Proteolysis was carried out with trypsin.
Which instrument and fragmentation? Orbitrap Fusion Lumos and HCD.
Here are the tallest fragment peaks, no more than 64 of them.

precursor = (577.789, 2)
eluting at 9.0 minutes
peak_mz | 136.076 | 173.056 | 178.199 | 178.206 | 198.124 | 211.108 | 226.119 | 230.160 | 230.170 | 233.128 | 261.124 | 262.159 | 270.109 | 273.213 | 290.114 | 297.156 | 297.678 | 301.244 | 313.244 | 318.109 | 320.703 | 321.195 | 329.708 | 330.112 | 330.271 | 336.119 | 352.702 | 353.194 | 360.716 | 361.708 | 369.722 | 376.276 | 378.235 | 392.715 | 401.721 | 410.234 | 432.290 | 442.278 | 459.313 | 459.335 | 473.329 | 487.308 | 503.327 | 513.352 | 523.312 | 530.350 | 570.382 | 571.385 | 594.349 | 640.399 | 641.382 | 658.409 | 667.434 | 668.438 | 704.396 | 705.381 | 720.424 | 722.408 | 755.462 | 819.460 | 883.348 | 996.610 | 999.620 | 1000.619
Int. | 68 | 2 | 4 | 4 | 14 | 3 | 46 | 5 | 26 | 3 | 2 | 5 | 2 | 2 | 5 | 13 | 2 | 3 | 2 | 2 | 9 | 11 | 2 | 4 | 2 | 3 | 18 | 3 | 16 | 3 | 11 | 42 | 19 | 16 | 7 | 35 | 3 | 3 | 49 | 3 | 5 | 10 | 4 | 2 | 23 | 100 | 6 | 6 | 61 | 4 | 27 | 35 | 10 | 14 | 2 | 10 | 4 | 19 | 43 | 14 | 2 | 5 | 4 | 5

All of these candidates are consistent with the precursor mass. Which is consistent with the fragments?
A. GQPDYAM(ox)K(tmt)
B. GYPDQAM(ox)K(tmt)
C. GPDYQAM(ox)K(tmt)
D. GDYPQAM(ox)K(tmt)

D fits best. How many b and y ions match? 3 for A, 5 for B, 6 for C and 9 for D.

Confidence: confident, 99%
Peak labels: 136.076 -> imm. Y | 173.056 -> b2 | 230.170 -> cleaved tag | 297.156 -> internal-PQA | 318.109 -> b3-H2O | 329.708 -> y4-CH4SO 2+ | 336.119 -> b3 | 353.194 -> y4-NH3 2+ | 361.708 -> y4 2+ | 376.276 -> y1 | 378.235 -> y5-CH4SO 2+ | 401.721 -> y5-NH3 2+ | 410.234 -> y5 2+ | 459.313 -> y2-CH4SO | 523.312 -> y2 | 530.350 -> y3-CH4SO | 594.349 -> y3 | 658.409 -> y4-CH4SO | 704.396 -> y4-H2O | 705.381 -> y4-NH3 | 722.408 -> y4 | 755.462 -> y5-CH4SO | 819.460 -> y5